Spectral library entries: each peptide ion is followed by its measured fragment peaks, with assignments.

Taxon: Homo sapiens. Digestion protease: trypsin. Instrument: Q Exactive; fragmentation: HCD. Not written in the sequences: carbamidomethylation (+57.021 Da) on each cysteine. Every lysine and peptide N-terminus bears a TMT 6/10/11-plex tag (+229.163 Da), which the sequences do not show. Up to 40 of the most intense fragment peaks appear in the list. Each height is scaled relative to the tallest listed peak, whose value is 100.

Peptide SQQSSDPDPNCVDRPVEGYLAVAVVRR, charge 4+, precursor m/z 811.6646
136.076 14 imm. Y
175.119 44 y1+
212.103 7 internal-PN
213.087 12 internal-DP
230.170 16 whole tag
317.203 10 b1+
350.235 9 y6++
385.753 7 y7++
445.261 17 b2+
528.983 13 y14+++
529.357 6 y4+
552.337 9 y10++
562.761 7
573.320 18 b3+
583.368 11 y5-NH3+
600.394 16 y5+
660.352 12 b4+
699.463 8 y6+
714.919 11 y13++
718.381 12
724.056 100 y19+++
747.384 8 b5+
753.472 8 y7-NH3+
770.499 12 y7+
784.457 7 y14-NH3++
792.970 14 y14++
794.750 15 y21+++
862.411 91 b6+
998.527 9
1007.531 10
1055.562 7
1074.490 64 b8+
1077.070 16 y19-NH3++
1085.584 11 y19++
1099.499 7 b18++
1124.512 7
1167.032 7
1181.033 8 b19++
1259.583 7
1287.577 8
Certainty: confident, 99%

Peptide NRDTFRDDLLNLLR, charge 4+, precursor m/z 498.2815
120.081 8 imm. F
158.093 14 y1-NH3+
175.119 63 y1+
228.134 13 internal-LN
230.170 20 whole tag
248.181 20
259.666 15
271.177 12 y2-NH3+
288.203 14 y2+
308.174 18 b3++
329.238 10
340.524 8 b6+++
341.219 13 internal-LLN
346.528 12
354.871 17
361.240 12
365.239 9
378.867 34 b7+++
393.214 30
401.288 10 y3+
417.209 100 b8+++
417.758 10
431.756 16
442.324 12
454.905 13 b9+++
467.292 15
481.288 9
492.598 11 b10+++
515.331 45 y4+
520.280 9
530.613 24 b11+++
559.283 28 b7-NH3++
576.823 10
598.316 8 b3-NH3+
616.797 86 b8-NH3++
625.310 14 b8++
628.414 24 y5+
673.341 11 b9-NH3++
741.499 37 y6+
795.415 23 b11++
Certainty: confident, 99%

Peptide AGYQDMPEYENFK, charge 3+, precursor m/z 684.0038
136.076 32 imm. Y
175.119 10
183.149 6
199.108 13 internal-PE-CO
227.103 25 internal-PE
230.170 38 whole tag
235.119 13
248.181 60
265.118 5
301.207 6 b1+
353.182 6
358.229 13 b2+
365.238 13
376.276 42 y1+
390.166 6 internal-PEY
402.273 5
472.325 11
475.344 9
493.298 7 a3+
521.292 18 b3+
523.344 20 y2+
538.317 5
555.642 11
574.649 11
598.340 11
607.672 7
609.383 6
626.681 5
637.388 23 y3+
649.352 11 b4+
692.394 7
706.436 17
742.502 7
764.378 100 b5+
766.435 9 y4+
861.469 6
867.423 6 a6+
895.418 21 b6+
929.492 8 y5+
1121.512 8 b8+
Certainty: confident, 99%